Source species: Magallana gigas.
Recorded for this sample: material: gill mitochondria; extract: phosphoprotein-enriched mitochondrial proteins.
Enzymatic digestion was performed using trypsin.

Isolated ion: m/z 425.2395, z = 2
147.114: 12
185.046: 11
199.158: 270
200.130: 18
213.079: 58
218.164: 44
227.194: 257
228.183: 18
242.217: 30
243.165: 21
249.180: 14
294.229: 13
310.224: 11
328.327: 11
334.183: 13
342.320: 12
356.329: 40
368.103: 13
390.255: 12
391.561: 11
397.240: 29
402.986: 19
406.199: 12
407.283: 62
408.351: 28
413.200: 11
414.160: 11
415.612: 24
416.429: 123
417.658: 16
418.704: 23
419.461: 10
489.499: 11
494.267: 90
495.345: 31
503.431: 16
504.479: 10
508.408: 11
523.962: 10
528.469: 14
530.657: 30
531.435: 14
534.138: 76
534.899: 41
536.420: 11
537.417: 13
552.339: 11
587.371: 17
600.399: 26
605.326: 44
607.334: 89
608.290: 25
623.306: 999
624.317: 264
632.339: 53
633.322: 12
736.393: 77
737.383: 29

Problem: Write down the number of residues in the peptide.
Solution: Residue count: 7.

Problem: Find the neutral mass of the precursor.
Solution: First m/z − 1.00728, then × 2: 848.464 Da.

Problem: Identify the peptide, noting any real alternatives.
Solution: LLEFEAK
Posterior probability: 98%

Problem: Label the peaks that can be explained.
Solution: 147.11 is y1; 494.27 is y4; 623.31 is y5; 736.39 is y6; 632.34 is b5; 624.32 is y5 isotope

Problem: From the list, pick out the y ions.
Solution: y1, y4, y5 and y6.

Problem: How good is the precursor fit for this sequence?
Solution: Theoretical m/z = 425.2395, thus error = +0.1 ppm.

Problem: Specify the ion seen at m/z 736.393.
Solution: The ion at m/z 736.393 is y6, corresponding to the last 6 residues (LEFEAK), charge 1+.